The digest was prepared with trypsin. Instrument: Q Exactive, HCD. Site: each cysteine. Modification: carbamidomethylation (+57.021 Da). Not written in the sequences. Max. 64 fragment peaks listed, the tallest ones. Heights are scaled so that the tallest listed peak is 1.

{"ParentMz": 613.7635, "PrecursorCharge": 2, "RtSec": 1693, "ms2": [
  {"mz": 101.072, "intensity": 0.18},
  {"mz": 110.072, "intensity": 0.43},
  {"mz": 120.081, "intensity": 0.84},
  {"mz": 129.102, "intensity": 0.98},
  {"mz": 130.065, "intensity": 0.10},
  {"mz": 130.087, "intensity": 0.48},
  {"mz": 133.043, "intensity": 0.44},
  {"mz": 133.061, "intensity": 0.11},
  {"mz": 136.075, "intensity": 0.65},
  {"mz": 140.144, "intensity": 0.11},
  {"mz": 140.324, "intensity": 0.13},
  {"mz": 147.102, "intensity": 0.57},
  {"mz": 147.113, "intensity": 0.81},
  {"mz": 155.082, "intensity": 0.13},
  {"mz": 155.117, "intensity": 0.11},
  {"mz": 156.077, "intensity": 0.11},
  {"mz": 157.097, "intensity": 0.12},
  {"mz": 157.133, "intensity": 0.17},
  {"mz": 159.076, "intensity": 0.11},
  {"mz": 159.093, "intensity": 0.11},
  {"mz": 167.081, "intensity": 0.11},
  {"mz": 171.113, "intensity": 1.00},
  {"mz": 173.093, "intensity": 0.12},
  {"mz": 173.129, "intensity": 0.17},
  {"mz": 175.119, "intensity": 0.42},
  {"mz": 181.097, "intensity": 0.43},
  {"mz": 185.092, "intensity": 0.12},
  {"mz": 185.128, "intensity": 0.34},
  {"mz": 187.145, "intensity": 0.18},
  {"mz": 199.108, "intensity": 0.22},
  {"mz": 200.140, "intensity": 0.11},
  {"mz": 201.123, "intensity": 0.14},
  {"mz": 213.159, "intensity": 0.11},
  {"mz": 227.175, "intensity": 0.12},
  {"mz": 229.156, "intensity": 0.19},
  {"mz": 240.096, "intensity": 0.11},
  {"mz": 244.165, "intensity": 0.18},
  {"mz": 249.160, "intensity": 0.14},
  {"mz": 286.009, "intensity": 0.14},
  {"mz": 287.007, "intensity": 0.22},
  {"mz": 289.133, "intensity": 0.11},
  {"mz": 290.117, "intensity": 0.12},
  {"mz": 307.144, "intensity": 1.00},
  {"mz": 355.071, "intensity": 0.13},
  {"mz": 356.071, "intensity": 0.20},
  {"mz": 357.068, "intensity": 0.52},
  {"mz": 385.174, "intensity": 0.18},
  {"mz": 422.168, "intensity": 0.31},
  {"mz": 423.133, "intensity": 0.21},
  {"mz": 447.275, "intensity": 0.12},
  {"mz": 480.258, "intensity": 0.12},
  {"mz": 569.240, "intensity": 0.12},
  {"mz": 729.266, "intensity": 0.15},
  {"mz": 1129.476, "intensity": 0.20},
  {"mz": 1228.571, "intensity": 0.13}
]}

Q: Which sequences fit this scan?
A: PTADLCFDCK, 0.99

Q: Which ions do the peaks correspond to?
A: 147.11: y(1); 307.14: y(2); 422.17: y(3); 569.24: y(4); 729.27: y(5); 1129.48: y(9); 199.11: b(2); 385.17: b(4); 129.10: y(1)-H2O; 130.09: y(1)-NH3; 289.13: y(2)-H2O; 290.12: y(2)-NH3; 181.10: b(2)-H2O; 171.11: a(2); 423.13: int CFD; 120.08: immonium F; 133.04: immonium C(cam)